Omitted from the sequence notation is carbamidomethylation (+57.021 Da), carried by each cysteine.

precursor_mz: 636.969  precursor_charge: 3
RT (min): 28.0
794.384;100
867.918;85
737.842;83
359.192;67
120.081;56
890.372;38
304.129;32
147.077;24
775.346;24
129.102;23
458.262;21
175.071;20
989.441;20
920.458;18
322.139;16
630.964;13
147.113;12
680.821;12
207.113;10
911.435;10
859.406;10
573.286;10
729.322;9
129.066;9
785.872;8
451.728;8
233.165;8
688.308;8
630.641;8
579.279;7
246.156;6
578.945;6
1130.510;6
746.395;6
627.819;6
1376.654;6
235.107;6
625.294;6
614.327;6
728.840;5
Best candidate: SSFLNRSQVDSDDVPDK (secure)
Mods: none
Theoretical neutral mass: 1907.8861 Da
Bond coverage: 13 of 16
Marked peaks: {"120.081": "imm. F", "129.102": "y1-H2O+", "147.077": "a2+", "147.113": "y1+", "175.071": "b2+", "207.113": "internal SF-CO", "235.107": "internal SF", "304.129": "b3-H2O+", "322.139": "b3+", "359.192": "y3+", "451.728": "b8-H2O++", "458.262": "y4+", "573.286": "y5+", "578.945": "y15+++", "579.279": "y15+++ isotope", "630.964": "precursor-H2O+++", "680.821": "y12++", "688.308": "y6+", "728.840": "y13-H2O++", "729.322": "y13-NH3++", "737.842": "y13++", "775.346": "y7+", "785.872": "y14-NH3++", "794.384": "y14++", "859.406": "y15-NH3++", "867.918": "y15++", "890.372": "y8+", "911.435": "y16++", "920.458": "b8+", "989.441": "y9+"}

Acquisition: Conditions of this sample: run type: standard. Fragmentation was carried out by HCD. Sample: chemically synthesised peptides.